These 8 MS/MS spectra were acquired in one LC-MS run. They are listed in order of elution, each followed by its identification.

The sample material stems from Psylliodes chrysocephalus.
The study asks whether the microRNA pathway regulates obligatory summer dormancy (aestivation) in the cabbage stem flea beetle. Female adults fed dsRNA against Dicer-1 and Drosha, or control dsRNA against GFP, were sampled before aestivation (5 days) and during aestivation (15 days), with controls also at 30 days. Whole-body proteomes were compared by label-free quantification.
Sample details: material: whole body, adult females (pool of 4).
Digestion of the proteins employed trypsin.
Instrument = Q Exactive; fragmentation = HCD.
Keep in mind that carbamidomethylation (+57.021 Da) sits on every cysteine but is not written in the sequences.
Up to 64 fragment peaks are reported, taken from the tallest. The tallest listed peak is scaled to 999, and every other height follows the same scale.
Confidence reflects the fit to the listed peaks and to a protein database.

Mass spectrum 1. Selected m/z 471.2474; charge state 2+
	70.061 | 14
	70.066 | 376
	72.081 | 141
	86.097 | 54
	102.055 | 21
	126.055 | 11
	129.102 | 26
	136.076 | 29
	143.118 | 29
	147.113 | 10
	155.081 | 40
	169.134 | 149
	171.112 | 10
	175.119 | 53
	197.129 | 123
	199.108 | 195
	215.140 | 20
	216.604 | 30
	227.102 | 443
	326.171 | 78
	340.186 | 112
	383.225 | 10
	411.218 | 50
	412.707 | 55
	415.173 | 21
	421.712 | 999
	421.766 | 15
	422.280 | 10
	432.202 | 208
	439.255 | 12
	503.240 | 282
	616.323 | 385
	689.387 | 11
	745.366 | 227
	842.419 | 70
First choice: VPEIAPCR
Confidence: very strong, 99%
Fragment matches: imm(P) = 70.066, imm(V) = 72.081, imm(L/I) = 86.097, imm(E) = 102.055, a2 = 169.134, y1 = 175.119, b2 = 197.129, internal-PE-28 = 199.108, internal-PE = 227.102, b3 = 326.171, internal-PEI = 340.186, y7-18^2 = 412.707, y3-17 = 415.173, y7^2 = 421.712, y3 = 432.202, b4 = 439.255, y4 = 503.240, y5 = 616.323, y6 = 745.366, y7 = 842.419

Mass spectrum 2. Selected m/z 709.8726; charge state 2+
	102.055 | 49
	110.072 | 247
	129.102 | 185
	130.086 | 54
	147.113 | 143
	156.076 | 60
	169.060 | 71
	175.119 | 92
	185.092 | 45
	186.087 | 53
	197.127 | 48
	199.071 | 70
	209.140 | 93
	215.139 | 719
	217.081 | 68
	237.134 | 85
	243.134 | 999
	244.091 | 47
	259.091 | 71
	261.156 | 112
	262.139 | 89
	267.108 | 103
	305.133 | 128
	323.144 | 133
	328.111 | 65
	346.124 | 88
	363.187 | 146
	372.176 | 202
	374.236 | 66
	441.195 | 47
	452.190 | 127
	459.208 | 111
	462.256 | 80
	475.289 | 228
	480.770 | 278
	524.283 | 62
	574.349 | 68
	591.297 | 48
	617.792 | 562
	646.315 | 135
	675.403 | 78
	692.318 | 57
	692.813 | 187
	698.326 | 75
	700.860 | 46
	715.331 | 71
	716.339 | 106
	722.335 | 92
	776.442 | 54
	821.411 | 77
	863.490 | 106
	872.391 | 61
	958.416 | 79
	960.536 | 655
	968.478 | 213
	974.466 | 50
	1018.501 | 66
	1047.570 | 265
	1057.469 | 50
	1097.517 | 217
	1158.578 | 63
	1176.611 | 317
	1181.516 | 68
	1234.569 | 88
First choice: LEESPSTTVTLNK
Confidence: very strong, 99%
Fragment matches: imm(E) = 102.055, y1-18 = 129.102, y1-17 = 130.086, y1 = 147.113, internal-SP = 185.092, internal-ES-18 = 199.071, a2 = 215.139, internal-ES = 217.081, b2 = 243.134, internal-EE = 259.091, y2 = 261.156, internal-EES-18 = 328.111, internal-EES = 346.124, b3 = 372.176, y3 = 374.236, b4-18 = 441.195, b4 = 459.208, y4 = 475.289, y9^2 = 480.770, y10^2 = 524.283, y5 = 574.349, y6 = 675.403, precursor-18^2 = 700.860, y7 = 776.442, y8 = 863.490, y9 = 960.536, y10 = 1047.570, b11 = 1158.578, y11 = 1176.611

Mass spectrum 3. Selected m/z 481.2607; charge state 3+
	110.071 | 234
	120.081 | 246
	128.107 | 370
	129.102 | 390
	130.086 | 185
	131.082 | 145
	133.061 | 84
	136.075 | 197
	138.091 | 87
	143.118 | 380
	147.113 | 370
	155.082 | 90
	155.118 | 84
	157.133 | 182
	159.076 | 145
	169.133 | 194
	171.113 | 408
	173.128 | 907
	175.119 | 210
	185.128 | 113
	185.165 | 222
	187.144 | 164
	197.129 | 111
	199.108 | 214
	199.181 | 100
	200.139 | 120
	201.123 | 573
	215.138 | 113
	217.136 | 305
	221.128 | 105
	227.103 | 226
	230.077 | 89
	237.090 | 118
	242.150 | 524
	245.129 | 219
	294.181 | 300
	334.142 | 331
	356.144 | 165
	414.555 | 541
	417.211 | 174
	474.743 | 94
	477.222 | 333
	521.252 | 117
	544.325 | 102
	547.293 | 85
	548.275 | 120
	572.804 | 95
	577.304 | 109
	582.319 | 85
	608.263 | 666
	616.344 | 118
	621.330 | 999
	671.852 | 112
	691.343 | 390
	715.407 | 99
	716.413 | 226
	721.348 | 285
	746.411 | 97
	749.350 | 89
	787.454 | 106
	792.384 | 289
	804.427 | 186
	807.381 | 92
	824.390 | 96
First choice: VTPEEVKDHIFK
Confidence: very strong, 99%
Fragment matches: imm(H) = 110.071, imm(F) = 120.081, y1-18 = 129.102, y1-17 = 130.086, y1 = 147.113, a2 = 173.128, b2 = 201.123, y2 = 294.181, internal-PEE = 356.144, y10^3 = 414.555, y4 = 544.325, y9^2 = 572.804, y10^2 = 621.330, y11^2 = 671.852

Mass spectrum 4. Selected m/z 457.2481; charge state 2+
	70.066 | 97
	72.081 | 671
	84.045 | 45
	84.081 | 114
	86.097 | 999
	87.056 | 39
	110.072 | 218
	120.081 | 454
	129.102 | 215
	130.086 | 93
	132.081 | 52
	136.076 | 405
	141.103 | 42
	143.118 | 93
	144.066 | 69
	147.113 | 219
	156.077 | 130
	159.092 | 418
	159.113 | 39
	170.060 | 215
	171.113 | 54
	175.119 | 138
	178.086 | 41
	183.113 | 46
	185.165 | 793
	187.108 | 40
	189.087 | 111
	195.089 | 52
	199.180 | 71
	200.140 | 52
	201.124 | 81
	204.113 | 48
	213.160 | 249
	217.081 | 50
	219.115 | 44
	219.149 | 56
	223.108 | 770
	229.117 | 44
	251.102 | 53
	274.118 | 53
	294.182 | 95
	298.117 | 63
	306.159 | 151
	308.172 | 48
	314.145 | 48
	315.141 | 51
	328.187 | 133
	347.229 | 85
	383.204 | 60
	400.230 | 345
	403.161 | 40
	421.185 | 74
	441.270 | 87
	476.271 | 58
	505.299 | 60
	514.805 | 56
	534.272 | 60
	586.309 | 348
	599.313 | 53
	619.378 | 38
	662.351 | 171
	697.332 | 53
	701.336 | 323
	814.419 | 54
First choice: VLDWPQR
Confidence: very strong, 99%
Fragment matches: imm(P) = 70.066, imm(V) = 72.081, imm(Q-17) = 84.045, imm(L/I) = 86.097, imm(W) = 159.092, y1 = 175.119, a2 = 185.165, internal-LD-28 = 201.124, b2 = 213.160, internal-LD = 229.117, b3 = 328.187, y3-17 = 383.204, y3 = 400.230, y4 = 586.309, y5 = 701.336, y6 = 814.419

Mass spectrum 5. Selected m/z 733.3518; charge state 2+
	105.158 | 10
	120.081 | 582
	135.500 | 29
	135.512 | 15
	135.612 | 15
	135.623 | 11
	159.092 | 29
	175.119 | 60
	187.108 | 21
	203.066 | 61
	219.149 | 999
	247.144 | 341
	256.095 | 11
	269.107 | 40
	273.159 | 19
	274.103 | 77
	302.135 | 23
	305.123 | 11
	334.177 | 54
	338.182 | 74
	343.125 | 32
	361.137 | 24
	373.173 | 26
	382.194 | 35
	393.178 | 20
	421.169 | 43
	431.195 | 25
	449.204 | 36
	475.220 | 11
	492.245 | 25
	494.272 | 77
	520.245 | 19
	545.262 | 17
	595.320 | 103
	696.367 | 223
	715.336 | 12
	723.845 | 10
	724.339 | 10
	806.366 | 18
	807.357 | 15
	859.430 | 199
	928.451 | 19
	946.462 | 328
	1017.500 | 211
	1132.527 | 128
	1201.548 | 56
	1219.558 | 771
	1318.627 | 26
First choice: FVSDASYTTGVYR
Confidence: very strong, 99%
Fragment matches: imm(F) = 120.081, y1 = 175.119, internal-VS = 187.108, internal-SD = 203.066, a2 = 219.149, b2 = 247.144, internal-SDA-18 = 256.095, internal-SDA = 274.103, internal-VSD = 302.135, b3 = 334.177, y2 = 338.182, internal-SDAS = 361.137, internal-VSDA = 373.173, b4-18 = 431.195, b4 = 449.204, a5 = 492.245, y4 = 494.272, b5 = 520.245, y5 = 595.320, y6 = 696.367, y7 = 859.430, y8-18 = 928.451, y8 = 946.462, y9 = 1017.500, y10 = 1132.527, y11-18 = 1201.548, y11 = 1219.558, y12 = 1318.627

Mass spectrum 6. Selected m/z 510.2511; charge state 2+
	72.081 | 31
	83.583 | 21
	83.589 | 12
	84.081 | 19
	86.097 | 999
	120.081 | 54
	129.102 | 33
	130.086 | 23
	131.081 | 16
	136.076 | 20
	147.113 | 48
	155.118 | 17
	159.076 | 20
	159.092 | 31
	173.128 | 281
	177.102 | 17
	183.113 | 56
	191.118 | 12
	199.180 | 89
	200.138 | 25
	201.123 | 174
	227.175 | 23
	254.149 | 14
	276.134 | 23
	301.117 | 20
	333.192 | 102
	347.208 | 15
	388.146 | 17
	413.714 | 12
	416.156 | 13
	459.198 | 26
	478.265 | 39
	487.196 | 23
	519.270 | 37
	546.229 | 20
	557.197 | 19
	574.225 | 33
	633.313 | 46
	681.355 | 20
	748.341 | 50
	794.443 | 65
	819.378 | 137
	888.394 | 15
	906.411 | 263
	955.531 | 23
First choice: ISADNWWK
Confidence: very strong, 99%
Fragment matches: imm(K-17) = 84.081, imm(L/I) = 86.097, y1-18 = 129.102, y1-17 = 130.086, internal-SA-28 = 131.081, y1 = 147.113, internal-SA = 159.076, imm(W) = 159.092, a2 = 173.128, b2-18 = 183.113, b2 = 201.123, b3-18 = 254.149, internal-ADN = 301.117, y2 = 333.192, internal-SADN = 388.146, internal-DNW = 416.156, internal-ADNW = 487.196, y3 = 519.270, y4 = 633.313, y5 = 748.341, y6 = 819.378, y7-18 = 888.394, y7 = 906.411

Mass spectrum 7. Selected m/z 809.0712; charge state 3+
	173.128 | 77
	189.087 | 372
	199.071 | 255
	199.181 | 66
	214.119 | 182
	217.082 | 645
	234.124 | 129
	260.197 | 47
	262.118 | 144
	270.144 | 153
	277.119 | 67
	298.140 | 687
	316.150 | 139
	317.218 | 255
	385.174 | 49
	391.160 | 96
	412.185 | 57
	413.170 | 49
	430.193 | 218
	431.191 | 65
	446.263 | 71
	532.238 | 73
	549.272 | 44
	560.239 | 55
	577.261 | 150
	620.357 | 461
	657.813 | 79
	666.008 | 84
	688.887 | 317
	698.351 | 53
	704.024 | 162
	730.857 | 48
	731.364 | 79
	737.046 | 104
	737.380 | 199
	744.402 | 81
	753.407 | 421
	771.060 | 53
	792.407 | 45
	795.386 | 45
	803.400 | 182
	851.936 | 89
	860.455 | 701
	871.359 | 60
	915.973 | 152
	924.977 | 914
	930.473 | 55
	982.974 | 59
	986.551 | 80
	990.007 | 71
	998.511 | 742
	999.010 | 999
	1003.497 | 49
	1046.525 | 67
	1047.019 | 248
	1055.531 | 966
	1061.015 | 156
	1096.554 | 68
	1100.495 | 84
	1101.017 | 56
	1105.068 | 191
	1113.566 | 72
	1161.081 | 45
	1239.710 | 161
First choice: DTVNFEVDEHPRPQTTLEGLK
Confidence: very strong, 99%
Fragment matches: a2 = 189.087, b2-18 = 199.071, internal-VN = 214.119, b2 = 217.082, internal-NF-28 = 234.124, y2 = 260.197, internal-NF = 262.118, internal-FE = 277.119, b3-18 = 298.140, b3 = 316.150, y3 = 317.218, internal-NFE = 391.160, b4-18 = 412.185, b4-17 = 413.170, b4 = 430.193, y4 = 446.263, b5-17 = 560.239, b5 = 577.261, y11^2 = 620.357, y12^2 = 688.887, y18^3 = 704.024, y19^3 = 737.046, y19^3 iso1 = 737.380, y13^2 = 753.407, precursor-17^3 = 803.400, y15-17^2 = 851.936, y15^2 = 860.455, y16-18^2 = 915.973, y16^2 = 924.977, y9 = 986.551, y17-17^2 = 990.007, y17^2 = 998.511, y17^2 iso1 = 999.010, y18-18^2 = 1046.525, y18-17^2 = 1047.019, y18^2 = 1055.531, y19-17^2 = 1096.554, y19^2 = 1105.068, y11 = 1239.710

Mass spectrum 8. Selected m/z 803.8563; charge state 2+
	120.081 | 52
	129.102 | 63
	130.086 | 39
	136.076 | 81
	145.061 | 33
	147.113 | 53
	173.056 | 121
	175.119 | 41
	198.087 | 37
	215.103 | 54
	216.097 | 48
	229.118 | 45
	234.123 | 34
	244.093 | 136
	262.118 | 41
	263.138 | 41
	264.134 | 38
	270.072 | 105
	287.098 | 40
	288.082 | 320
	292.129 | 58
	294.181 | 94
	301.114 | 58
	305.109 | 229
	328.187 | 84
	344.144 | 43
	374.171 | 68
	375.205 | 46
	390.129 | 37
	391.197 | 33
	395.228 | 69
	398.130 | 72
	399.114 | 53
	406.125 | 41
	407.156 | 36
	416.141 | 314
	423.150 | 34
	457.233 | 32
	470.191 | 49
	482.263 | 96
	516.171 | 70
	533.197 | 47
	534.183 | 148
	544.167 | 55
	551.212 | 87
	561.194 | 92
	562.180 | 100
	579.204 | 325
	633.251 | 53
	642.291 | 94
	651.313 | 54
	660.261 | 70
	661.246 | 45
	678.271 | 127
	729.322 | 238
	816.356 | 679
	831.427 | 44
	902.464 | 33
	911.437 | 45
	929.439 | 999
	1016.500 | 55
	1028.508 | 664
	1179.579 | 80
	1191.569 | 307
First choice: DGDQYVLSSCSTFK
Confidence: very strong, 99%
Fragment matches: imm(F) = 120.081, y1-18 = 129.102, y1-17 = 130.086, imm(Y) = 136.076, a2 = 145.061, y1 = 147.113, b2 = 173.056, internal-DQ-28 = 216.097, internal-DQ = 244.093, internal-YV = 263.138, internal-QY-28 = 264.134, b3-18 = 270.072, b3 = 288.082, internal-QY = 292.129, y2 = 294.181, internal-GDQ = 301.114, internal-QYV = 391.197, y3 = 395.228, b4-18 = 398.130, b4-17 = 399.114, internal-DQY = 407.156, b4 = 416.141, y4 = 482.263, a5 = 551.212, b5-18 = 561.194, b5-17 = 562.180, b5 = 579.204, y5 = 642.291, y11-18^2 = 651.313, b6-18 = 660.261, b6-17 = 661.246, b6 = 678.271, y6 = 729.322, y7 = 816.356, y8-18 = 911.437, y8 = 929.439, y9 = 1028.508, y10 = 1191.569